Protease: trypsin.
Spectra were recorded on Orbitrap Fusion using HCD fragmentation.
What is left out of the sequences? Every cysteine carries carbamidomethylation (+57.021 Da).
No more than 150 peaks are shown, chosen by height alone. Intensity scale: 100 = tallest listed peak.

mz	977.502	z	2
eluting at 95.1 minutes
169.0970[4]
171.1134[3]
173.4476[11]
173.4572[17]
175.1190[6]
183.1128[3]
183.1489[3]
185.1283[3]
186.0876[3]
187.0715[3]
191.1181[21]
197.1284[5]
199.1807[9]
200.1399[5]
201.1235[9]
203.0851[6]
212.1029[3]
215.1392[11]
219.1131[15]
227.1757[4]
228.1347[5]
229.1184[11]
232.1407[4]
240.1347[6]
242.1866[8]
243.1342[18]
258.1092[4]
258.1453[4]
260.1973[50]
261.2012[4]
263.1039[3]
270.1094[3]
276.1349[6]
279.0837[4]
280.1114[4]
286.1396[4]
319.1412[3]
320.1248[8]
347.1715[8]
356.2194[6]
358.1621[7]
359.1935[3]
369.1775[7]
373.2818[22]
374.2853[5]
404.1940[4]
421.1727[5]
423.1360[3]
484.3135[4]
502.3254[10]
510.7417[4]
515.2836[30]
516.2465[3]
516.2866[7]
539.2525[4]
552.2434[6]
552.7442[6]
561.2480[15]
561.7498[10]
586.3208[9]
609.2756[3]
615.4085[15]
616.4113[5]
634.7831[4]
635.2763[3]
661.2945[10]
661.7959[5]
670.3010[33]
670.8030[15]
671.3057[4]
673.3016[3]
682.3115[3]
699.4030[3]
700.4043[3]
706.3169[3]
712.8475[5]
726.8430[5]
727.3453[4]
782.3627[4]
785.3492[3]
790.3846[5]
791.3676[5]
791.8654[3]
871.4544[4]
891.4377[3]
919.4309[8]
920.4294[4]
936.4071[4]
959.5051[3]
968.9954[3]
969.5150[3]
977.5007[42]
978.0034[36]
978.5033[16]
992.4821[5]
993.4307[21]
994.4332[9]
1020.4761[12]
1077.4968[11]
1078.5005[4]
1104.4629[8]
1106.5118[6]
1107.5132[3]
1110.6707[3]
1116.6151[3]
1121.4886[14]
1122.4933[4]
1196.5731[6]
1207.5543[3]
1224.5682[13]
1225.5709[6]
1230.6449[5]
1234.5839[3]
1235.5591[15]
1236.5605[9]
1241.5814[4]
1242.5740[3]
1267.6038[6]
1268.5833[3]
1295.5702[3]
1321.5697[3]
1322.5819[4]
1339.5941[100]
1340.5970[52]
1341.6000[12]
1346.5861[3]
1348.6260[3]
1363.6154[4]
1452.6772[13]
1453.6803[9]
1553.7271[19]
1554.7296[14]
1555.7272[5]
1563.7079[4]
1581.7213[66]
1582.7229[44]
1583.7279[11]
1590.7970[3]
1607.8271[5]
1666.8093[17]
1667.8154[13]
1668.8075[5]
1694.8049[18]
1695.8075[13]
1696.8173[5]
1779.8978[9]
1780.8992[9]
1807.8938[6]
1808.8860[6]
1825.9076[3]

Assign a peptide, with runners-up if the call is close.
AFQGTERETGFDLELLK
Est. probability: 0.99
Competing matches: none

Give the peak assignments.
1339.5941 (b12) | 1581.7213 (b14) | 1340.5970 (b12+i) | 260.1973 (y2) | 1582.7229 (b14+i) | 977.5007 (precursor²⁺) | 978.0034 (precursor²⁺+i) | 670.3010 (b12²⁺) | 373.2818 (y3) | 191.1181 (a2) | 1553.7271 (a14) | 1694.8049 (b15) | 243.1342 (internal-LE) | 1666.8093 (a15) | 978.5033 (precursor²⁺+2i) | 615.4085 (y5) | 219.1131 (b2) | 670.8030 (b12²⁺+i) | 1554.7296 (a14+i) | 1224.5682 (b11) | 1667.8154 (a15+i) | 1452.6772 (b13) | 1695.8075 (b15+i) | 1341.6000 (b12+2i) | 1020.4761 (b9) | 1583.7279 (b14+2i) | 1077.4968 (b10) | 229.1184 (internal-DL) | 215.1392 (internal-LE-CO) | 502.3254 (y4) | 661.2945 (b12-H2O²⁺) | 199.1807 (internal-LL-CO) | 1453.6803 (b13+i) | 1779.8978 (a16) | 1780.8992 (a16+i) | 201.1235 (internal-DL-CO) | 242.1866 (y2-H2O) | 347.1715 (b3) | 919.4309 (b8) | 320.1248 (internal-GFD) | 358.1621 (internal-DLE) | 276.1349 (internal-FQ) | 1225.5709 (b11+i) | 1807.8938 (b16) | 1196.5731 (a11) | 1808.8860 (b16+i) | 356.2194 (internal-LEL) | 1696.8173 (b15+2i) | 726.8430 (b13²⁺) | 992.4821 (a9) | 790.3846 (b7) | 661.7959 (b12-H2O²⁺+i) | 1668.8075 (a15+2i) | 1555.7272 (a14+2i) | 791.3676 (b14²⁺) | 1607.8271 (y14) | 374.2853 (y3+i) | 616.4113 (y5+i) | 421.1727 (internal-TGFD) | 261.2012 (y2+i) | 1078.5005 (b10+i) | 484.3135 (y4-H2O) | 539.2525 (b10²⁺) | 920.4294 (b8+i) | 727.3453 (b13²⁺+i) | 782.3627 (b14-H2O²⁺) | 510.7417 (b9²⁺) | 404.1940 (b4) | 1563.7079 (b14-H2O) | 227.1757 (internal-LL) | 671.3057 (b12²⁺+2i) | 968.9954 (precursor-NH3²⁺) | 263.1039 (internal-FD) | 791.8654 (b14²⁺+i) | 891.4377 (a8) | 186.0876 (internal-QG) | 1590.7970 (y14-NH3)